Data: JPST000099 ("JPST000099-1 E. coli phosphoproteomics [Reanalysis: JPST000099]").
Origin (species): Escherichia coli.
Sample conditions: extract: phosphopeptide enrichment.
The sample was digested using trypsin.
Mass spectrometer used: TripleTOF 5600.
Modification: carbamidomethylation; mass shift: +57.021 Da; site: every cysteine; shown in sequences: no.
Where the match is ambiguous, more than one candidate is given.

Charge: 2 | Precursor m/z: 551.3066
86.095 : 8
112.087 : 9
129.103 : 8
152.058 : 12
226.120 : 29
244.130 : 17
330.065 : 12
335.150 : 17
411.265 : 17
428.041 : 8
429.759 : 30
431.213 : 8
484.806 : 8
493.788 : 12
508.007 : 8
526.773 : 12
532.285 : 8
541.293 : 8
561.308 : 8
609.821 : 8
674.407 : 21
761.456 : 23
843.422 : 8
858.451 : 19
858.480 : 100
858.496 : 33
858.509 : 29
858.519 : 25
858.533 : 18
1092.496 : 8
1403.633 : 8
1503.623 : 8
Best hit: DKPSLIICR
Match confidence: 99%
Alternatives: -
Formula: C47H84N14O14S
Calculated monoisotopic mass: 1100.6012 Da
Share of listed intensity explained: 43%
From protein: Transketolase 2 (tktB, P33570)
Protein's organism: Escherichia coli
Observed mass: 1100.599 Da
Residues whose order the peaks leave open: P3-S4, C8-R9
Fragment assignments:
m/z 335.150: y2
m/z 561.308: y4
m/z 674.407: y5
m/z 858.480: y7
m/z 493.788: y8^2
m/z 244.130: b2
m/z 541.293: b5
m/z 431.213: y3-17
m/z 226.120: b2-18
m/z 86.095: imm(L/I)
m/z 112.087: imm(R-17)